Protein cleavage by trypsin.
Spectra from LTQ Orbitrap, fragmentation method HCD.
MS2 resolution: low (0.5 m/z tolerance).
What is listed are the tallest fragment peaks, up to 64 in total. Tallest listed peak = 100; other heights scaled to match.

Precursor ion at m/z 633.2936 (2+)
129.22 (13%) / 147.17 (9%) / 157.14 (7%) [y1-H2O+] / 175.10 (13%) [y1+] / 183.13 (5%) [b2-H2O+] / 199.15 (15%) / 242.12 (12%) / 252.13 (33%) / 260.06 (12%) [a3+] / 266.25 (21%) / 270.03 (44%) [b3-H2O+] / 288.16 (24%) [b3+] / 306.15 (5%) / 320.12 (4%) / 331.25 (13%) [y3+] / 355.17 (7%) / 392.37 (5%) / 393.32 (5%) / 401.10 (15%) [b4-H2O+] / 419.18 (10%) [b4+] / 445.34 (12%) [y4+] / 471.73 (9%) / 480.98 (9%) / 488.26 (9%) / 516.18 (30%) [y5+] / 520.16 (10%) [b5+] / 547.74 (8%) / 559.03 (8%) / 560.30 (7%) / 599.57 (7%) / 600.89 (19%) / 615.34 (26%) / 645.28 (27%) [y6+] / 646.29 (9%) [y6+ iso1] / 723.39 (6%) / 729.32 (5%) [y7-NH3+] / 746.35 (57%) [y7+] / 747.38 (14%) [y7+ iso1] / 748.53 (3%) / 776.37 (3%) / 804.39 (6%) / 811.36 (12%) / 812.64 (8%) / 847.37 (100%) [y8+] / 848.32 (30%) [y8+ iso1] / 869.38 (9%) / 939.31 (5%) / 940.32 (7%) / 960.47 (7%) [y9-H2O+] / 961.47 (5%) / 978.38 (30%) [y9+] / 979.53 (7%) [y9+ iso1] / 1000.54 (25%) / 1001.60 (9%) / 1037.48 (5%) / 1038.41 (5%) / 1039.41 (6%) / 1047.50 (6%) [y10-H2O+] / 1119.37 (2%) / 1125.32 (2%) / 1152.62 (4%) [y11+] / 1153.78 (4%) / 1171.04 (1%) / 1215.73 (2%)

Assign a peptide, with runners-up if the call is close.
(+42.01)-ASSMTTEANGVR
Conf.: secure
Alternative assignments: none found

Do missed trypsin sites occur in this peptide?
No missed cleavages.

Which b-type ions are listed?
b3, b4 and b5.